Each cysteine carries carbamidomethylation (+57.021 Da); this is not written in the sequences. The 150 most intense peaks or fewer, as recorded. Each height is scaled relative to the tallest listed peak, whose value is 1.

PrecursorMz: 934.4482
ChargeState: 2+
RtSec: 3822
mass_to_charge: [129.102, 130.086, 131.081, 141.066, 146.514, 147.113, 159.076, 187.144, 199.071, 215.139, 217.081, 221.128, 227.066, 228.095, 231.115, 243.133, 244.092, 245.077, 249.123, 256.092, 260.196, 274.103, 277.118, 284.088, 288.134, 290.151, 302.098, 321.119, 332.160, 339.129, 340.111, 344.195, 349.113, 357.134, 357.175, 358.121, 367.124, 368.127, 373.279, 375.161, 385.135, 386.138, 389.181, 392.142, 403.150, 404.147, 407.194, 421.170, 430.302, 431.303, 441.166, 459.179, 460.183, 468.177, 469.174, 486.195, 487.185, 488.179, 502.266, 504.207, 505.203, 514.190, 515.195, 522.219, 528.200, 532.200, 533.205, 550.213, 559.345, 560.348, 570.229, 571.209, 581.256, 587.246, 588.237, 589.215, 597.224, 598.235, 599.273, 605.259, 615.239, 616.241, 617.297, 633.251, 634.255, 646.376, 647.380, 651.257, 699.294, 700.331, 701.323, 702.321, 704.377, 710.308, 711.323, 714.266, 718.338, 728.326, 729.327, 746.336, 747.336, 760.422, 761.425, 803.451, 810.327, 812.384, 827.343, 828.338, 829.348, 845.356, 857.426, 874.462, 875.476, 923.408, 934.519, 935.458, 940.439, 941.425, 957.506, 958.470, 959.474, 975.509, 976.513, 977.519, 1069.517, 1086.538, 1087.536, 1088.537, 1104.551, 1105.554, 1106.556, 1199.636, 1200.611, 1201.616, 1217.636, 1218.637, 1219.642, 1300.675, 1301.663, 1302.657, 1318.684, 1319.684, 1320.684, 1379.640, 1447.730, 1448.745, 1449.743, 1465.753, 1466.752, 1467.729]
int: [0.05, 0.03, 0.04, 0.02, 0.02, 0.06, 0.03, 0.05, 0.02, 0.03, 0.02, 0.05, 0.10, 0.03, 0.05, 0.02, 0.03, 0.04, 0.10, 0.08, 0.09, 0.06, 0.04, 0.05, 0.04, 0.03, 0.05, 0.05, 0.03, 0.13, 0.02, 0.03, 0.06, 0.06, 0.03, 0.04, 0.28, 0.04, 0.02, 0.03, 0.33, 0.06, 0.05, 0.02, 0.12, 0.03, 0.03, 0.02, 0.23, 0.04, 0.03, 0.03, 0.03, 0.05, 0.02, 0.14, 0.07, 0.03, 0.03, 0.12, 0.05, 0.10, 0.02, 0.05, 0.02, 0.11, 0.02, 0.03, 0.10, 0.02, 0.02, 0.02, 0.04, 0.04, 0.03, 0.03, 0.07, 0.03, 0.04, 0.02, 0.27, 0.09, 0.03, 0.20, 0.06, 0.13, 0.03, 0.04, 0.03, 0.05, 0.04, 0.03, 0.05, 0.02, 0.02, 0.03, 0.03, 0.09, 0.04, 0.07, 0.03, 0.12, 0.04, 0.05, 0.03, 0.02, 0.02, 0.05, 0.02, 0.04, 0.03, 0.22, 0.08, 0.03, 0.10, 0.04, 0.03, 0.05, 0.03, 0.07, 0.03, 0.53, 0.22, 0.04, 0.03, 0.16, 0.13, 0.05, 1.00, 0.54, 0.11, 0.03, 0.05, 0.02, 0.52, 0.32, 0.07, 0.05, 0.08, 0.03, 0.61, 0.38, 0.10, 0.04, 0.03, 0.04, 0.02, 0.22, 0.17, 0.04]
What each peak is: 129.102 is y1-18, 130.086 is y1-17, 131.081 is int(GT-28), 141.066 is int(GT-18), 147.113 is y1, 159.076 is int(GT), 187.144 is int(TI-28), 215.139 is int(TI), 217.081 is a2, 221.128 is int(TF-28), 227.066 is b2-18, 231.115 is int(TF-18), 243.133 is int(IE), 245.077 is b2, 249.123 is int(TF), 260.196 is y2, 274.103 is a3, 284.088 is b3-18, 302.098 is b3, 373.279 is y3, 385.135 is b4-18, 386.138 is b4-18 iso1, 403.150 is b4, 407.194 is int(GTFT), 421.170 is int(DGTF), 430.302 is y4, 431.303 is y4 iso1, 522.219 is a5, 532.200 is b5-18, 533.205 is b5-18 iso1, 550.213 is b5, 559.345 is y5, 560.348 is y5 iso1, 633.251 is b6-18, 634.255 is b6-18 iso1, 646.376 is y6, 647.380 is y6 iso1, 651.257 is b6, 746.336 is b7-18, 747.336 is b7-18 iso1, 760.422 is y7, 761.425 is y7 iso1, 874.462 is y8, 957.506 is y9-18, 975.509 is y9, 976.513 is y9 iso1, 977.519 is y9 iso2, 1086.538 is y10-18, 1087.536 is y10-18 iso1, 1088.537 is y10-18 iso2, 1104.551 is y10, 1105.554 is y10 iso1, 1106.556 is y10 iso2, 1199.636 is y11-18, 1200.611 is y11-17, 1201.616 is y11-17 iso1, 1217.636 is y11, 1218.637 is y11 iso1, 1219.642 is y11 iso2, 1300.675 is y12-18, 1301.663 is y12-17, 1302.657 is y12-17 iso1, 1318.684 is y12, 1319.684 is y12 iso1, 1320.684 is y12 iso2, 1447.730 is y13-18, 1448.745 is y13-18 iso1, 1449.743 is y13-18 iso2, 1465.753 is y13, 1466.752 is y13 iso1
Ranked matches:
1) EDGTFTIETNNSEGLLK | very strong
Modifications: none
Molecular formula: C79H126N20O32
Calculated monoisotopic mass: 1866.8847 Da
Cleavages seen: 15 of 16
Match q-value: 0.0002
Observed mass: 1866.882 Da

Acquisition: Sample species: Segatella baroniae B14. The digest was prepared with trypsin. The measurements used Q Exactive HF as the mass spectrometer and HCD for fragmentation.